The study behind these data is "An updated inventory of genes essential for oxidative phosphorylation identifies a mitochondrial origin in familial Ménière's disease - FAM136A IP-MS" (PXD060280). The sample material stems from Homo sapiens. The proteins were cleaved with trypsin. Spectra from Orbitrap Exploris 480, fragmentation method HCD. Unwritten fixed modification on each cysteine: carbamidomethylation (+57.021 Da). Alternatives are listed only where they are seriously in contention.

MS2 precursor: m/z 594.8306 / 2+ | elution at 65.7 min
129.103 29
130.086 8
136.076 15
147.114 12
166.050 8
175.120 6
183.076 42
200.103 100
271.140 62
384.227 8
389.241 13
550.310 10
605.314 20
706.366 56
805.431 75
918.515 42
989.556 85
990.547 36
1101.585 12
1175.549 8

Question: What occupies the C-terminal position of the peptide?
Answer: Residue: lysine (K).

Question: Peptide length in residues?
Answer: 11 residues in total.

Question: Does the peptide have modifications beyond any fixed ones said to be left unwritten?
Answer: Nope.

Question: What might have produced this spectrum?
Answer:
* AQALVTSELEK [99%]

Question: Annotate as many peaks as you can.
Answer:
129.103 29 y1-H2O
130.086 8 y1-NH3
136.076 15 ?
147.114 12 y1
166.050 8 ?
175.120 6 ?
183.076 42 b2-NH3
200.103 100 b2
271.140 62 b3
384.227 8 b4
389.241 13 y3
550.310 10 y10-H2O(2+)
605.314 20 y5
706.366 56 y6
805.431 75 y7
918.515 42 y8
989.556 85 y9
990.547 36 ?
1101.585 12 ?
1175.549 8 ?

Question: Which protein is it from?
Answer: Protein FAM136A (FAM136A, Q96C01), residues 64 to 74.